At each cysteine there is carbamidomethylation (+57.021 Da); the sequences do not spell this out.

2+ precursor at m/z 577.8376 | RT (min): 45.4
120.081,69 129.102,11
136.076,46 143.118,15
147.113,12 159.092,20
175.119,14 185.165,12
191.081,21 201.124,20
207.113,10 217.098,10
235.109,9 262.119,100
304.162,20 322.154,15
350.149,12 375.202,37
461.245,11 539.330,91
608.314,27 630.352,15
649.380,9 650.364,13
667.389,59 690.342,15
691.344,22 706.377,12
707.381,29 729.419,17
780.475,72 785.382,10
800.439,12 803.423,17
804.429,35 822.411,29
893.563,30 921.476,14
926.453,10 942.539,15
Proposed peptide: FNIIQPGPIR
Match probability: 0.99
Precursor mass error: -0.1 ppm
Intensity explained: 48%
Bond coverage: 5 of 9
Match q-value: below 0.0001
Observed mass: 1153.661 Da
Fragment assignments: 120.081: immonium F | 175.119: y1 | 262.119: b2 | 375.202: b3 | 539.330: y5 | 650.364: y6-NH3 | 667.389: y6 | 780.475: y7 | 893.563: y8
Probably mixed in: FSVDVFGQTR/2 at m/z 578.29, with 235.109: b2 | 461.245: y4 | 608.314: y5 | 707.381: y6 | 822.411: y7 | 921.476: y8

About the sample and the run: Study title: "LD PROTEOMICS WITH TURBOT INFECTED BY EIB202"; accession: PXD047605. The sample is from Scophthalmus maximus. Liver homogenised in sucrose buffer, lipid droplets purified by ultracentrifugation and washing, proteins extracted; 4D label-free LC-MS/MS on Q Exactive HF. The sample: material: liver lipid droplets; time: 48 hours post-injection; treatment: PBS injection (control). Proteins were subjected to digestion with trypsin. Spectra were recorded on Q Exactive HF using HCD fragmentation.